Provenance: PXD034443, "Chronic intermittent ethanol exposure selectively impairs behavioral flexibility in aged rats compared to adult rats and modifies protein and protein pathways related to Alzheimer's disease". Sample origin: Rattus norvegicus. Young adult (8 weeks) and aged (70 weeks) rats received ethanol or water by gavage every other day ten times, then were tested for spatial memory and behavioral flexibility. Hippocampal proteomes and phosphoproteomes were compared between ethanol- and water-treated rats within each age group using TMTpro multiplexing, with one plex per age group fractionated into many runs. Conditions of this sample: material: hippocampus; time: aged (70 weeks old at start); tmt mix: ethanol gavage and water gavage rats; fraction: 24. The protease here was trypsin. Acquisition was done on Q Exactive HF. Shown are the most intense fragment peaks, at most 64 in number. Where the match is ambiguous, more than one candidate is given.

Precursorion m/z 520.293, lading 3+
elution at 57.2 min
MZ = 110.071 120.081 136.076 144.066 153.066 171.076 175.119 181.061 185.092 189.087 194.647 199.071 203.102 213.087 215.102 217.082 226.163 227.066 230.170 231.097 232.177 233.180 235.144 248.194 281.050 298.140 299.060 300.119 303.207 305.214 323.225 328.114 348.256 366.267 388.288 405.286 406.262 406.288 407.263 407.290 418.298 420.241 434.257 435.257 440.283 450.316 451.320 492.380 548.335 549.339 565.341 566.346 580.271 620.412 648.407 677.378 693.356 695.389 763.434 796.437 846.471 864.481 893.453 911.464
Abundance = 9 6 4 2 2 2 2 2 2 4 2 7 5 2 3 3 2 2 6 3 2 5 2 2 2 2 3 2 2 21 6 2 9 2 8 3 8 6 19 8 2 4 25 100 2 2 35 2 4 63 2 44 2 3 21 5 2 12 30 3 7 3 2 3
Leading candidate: (tmtpro)-MLVDTEDK(tmtpro)
Estimated confidence: 99%
Runners-up: none close
Mods: a TMTpro tag on the N-terminus and a TMTpro tag on K8
Formula: C55[13C]14H117N11[15N]4O22S
Calculated monoisotopic mass: 1557.8569 Da
Matched intensity: 51%
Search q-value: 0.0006
Measured neutral mass: 1557.857 Da
Interpreted peaks: y1 (451.32) | y1(2+) (226.16) | y2 (566.35) | y3 (695.39) | y4 (796.44) | y5 (911.46) | b2 (549.34) | b3 (648.41) | b4 (763.43) | b5 (864.48) | y2-H2O (548.34) | y3-H2O (677.38) | y5-H2O (893.45) | b5-H2O (846.47) | a3 (620.41) | internal DT-CO (189.09) | internal DT-H2O (199.07) | internal TE-CO (203.10) | internal TE-H2O (213.09) | internal VD (215.10) | internal DT (217.08) | internal TE (231.10) | whole tag (305.21)